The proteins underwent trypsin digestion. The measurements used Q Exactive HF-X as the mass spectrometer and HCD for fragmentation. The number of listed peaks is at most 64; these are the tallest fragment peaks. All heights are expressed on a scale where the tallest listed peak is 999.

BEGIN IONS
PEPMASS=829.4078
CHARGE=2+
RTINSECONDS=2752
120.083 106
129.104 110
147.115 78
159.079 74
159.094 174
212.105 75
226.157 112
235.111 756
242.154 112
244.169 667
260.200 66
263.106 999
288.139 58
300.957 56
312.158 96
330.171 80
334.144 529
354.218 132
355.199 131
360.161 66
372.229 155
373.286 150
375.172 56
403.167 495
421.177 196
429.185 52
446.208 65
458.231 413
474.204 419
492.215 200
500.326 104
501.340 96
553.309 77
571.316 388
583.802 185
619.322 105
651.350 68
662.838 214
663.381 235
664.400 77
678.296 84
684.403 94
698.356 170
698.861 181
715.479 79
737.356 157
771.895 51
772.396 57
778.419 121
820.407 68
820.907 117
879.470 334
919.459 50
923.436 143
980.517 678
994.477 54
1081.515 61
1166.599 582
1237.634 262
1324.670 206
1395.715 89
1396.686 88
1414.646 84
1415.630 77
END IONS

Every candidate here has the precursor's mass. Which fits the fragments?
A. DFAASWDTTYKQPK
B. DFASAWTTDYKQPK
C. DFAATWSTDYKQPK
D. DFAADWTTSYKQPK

B. Looking at matched b and y ions, we get 18 for A, 22 for B, 15 for C and 13 for D.

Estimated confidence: 99%
Assigned peaks: 120.083: F immonium | 129.104: y1-H2O | 147.115: y1 | 159.079: int(AS) | 159.094: W immonium | 226.157: y2-H2O | 235.111: a2 | 244.169: y2 | 263.106: b2 | 288.139: int(WT) | 334.144: b3 | 354.218: y3-H2O | 355.199: y3-NH3 | 372.229: y3 | 403.167: b4-H2O | 421.177: b4 | 446.208: int(SAWT) | 474.204: b5-H2O | 492.215: b5 | 500.326: y4 | 583.802: y9 2+ | 619.322: y10 2+ | 662.838: y11 2+ | 678.296: b6 | 698.356: y12 2+ | 698.861: y12 2+ isotope | 771.895: y13 2+ | 772.396: y13 2+ isotope | 778.419: y6 | 820.407: prec-H2O 2+ | 820.907: prec-H2O 2+ isotope | 879.470: y7 | 980.517: y8 | 1166.599: y9 | 1237.634: y10 | 1324.670: y11 | 1395.715: y12 | 1414.646: b12